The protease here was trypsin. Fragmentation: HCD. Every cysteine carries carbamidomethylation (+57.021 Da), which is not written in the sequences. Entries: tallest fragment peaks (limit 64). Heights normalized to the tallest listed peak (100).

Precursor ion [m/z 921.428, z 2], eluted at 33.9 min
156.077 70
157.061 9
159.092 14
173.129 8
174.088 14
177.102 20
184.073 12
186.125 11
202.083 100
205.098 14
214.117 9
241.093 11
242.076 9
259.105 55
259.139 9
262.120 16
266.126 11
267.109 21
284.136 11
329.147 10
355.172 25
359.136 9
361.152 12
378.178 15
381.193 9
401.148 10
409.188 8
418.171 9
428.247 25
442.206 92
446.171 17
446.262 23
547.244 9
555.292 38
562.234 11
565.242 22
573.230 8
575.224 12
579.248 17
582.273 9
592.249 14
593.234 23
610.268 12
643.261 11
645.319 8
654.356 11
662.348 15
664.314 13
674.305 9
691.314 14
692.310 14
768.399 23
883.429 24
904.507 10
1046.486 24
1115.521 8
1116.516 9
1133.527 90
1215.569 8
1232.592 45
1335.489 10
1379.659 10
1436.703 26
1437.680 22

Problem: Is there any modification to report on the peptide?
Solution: The answer is no.

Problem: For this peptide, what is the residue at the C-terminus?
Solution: H = histidine.

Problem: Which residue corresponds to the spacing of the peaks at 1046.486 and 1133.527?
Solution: The gap is 87.041, which matches serine (S), residue mass 87.032.

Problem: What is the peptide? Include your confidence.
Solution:
  NSGFGFVSYDNVISAQH (prob. 99%)

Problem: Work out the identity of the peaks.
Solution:
ion	m/z
y1	156.077
y2	284.136
y3	355.172
y4	442.206
y5	555.292
y6	654.356
y7	768.399
y8	883.429
y9	1046.486
y10	1133.527
y11	1232.592
y12	1379.659
y13	1436.703
b2	202.083
b3	259.105
b6	610.268
y2-H2O	266.126
y2-NH3	267.109
y10-H2O	1115.521
y10-NH3	1116.516
y11-NH3	1215.569
b2-H2O	184.073
b3-H2O	241.093
b3-NH3	242.076
b5-NH3	446.171
b6-H2O	592.249
b6-NH3	593.234
b7-H2O	691.314
b7-NH3	692.310
a2	174.088
int GF-CO	177.102
int NV-CO	186.125
int GF	205.098
int NV	214.117
int GFG	262.120
int DNV	329.147
int GFGF	409.188

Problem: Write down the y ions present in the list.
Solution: y1, y2, y3, y4, y5, y6, y7, y8, y9, y10, y11, y12 and y13.

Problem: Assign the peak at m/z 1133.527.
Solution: m/z 1133.527 corresponds to y10, i.e. the last 10 residues (SYDNVISAQH), charge 1+.